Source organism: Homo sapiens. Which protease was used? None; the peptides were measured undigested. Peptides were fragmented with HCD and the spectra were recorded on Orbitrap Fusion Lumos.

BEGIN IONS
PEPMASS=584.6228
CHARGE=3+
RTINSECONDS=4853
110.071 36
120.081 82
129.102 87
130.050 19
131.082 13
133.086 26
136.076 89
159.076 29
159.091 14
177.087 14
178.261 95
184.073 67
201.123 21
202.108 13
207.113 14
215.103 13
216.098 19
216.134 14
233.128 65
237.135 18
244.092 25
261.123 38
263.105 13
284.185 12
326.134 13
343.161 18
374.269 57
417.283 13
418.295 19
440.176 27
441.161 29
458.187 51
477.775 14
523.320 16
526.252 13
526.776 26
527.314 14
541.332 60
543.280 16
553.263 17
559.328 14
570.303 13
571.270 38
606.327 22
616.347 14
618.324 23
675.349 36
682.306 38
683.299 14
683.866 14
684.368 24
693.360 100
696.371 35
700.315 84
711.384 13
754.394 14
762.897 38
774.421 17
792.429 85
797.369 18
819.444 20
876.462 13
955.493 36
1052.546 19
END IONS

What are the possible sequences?
QDVDIEPYVSKMLGTG
How sure: 99%
Alternatives: n/a

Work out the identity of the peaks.
136.076 = immonium Y, 159.076 = y2-H2O, 177.087 = y2, 215.103 = int(DV), 216.098 = a2, 216.134 = int(SK), 233.128 = int(PY-CO), 244.092 = b2, 261.123 = int(PY), 326.134 = b3-NH3, 343.161 = b3, 440.176 = b4-H2O, 441.161 = b4-NH3, 458.187 = b4, 526.776 = y10 2+, 543.280 = a5, 553.263 = b5-H2O, 571.270 = b5, 606.327 = y6, 675.349 = y7-H2O, 682.306 = b6-H2O, 693.360 = y7, 700.315 = b6, 774.421 = y8-H2O, 792.429 = y8, 797.369 = b7, 955.493 = y9, 1052.546 = y10

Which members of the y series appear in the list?
y2, y6, y7, y8, y9 and y10.

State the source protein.
C-Jun-amino-terminal kinase-interacting protein 3 (MAPK8IP3, Q9UPT6), residues 1123 to 1138; number of other genes with the same peptide: 1.

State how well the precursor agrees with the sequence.
theoretical_mz=584.6222; error=+1.0 ppm.

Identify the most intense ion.
It is y7 at m/z 693.360: the last 7 residues (SKMLGTG), charge 1+.